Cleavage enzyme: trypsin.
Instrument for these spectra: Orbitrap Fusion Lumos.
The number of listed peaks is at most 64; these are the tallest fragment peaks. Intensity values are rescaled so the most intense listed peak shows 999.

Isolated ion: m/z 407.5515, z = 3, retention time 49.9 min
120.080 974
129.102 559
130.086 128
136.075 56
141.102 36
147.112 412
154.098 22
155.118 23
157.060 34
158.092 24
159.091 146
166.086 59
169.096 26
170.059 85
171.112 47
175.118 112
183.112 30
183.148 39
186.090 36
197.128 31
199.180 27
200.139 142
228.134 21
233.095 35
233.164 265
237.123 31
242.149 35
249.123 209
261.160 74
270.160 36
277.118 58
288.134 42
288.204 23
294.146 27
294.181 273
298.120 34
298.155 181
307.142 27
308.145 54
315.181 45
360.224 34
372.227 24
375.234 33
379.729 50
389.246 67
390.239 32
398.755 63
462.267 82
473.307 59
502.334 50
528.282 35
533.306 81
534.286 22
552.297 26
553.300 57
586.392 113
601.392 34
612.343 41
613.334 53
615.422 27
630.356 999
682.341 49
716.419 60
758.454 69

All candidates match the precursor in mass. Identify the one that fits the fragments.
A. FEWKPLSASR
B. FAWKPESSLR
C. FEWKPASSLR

Best fit: C
The matched b and y ions number 6 for A, 4 for B and 9 for C.

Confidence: 99%
Annotated peaks: y1 175.118; y2 288.204; y3 375.234; y4 462.267; y5 533.306; y6 630.356; y7 758.454; y7++ 379.729; b2 277.118; y1-NH3 158.092; y6-H2O 612.343; y6-NH3 613.334; y9-H2O++ 528.282; a2 249.123; int PA-CO 141.102; int PA 169.096; int WK 315.181; immonium F 120.080; immonium W 159.091